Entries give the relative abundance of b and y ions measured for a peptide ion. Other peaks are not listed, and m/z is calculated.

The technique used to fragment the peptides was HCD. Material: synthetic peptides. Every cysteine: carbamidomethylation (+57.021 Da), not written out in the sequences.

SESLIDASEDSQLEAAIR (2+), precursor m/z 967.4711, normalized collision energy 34
175.119 100 y1
217.082 29 b2
304.114 38 b3
417.198 24 b4
672.404 17 y6
887.495 37 y8
1131.564 27 y10
1218.596 49 y11
1289.633 55 y12
1404.660 89 y13
1517.744 19 y14

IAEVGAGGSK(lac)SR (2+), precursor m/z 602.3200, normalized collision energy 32
175.119 7 y1
185.128 56 b2
262.151 3 y2
314.171 56 b3
332.175 1 y6++
367.693 1 y7++
413.239 5 b4
445.738 3 y9++
462.267 3 y3
470.261 1 b5
510.259 1 y10++
541.298 1 b6
545.778 1 y11++
549.299 5 y4
606.321 9 y5
655.341 1 b8
663.342 53 y6
734.379 21 y7
791.401 100 y8
890.469 25 y9
1019.512 6 y10
1090.549 2 y11

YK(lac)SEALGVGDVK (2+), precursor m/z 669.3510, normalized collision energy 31
147.113 10 y1
246.181 24 y2
361.208 4 y3
364.187 40 b2
411.206 1 b7++
418.230 22 y4
444.245 1 y9++
451.219 10 b3
517.298 5 y5
574.320 29 y6
580.261 3 b4
587.819 9 y11++
596.298 1 b11++
651.298 2 b5
687.404 14 y7
758.441 16 y8
764.383 1 b6
821.404 2 b7
887.483 10 y9
920.472 1 b8
974.515 100 y10
1092.521 1 b10
1174.631 5 y11

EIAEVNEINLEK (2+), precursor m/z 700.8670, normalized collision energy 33
147.113 30 y1
243.134 100 b2
276.155 10 y2
314.171 28 b3
373.208 15 y6++
430.230 4 y7++
443.214 10 b4
503.282 55 y4
616.366 28 y5
656.325 11 b6
745.409 18 y6
785.368 4 b7
859.452 88 y7
958.520 67 y8
1087.563 37 y9
1158.600 78 y10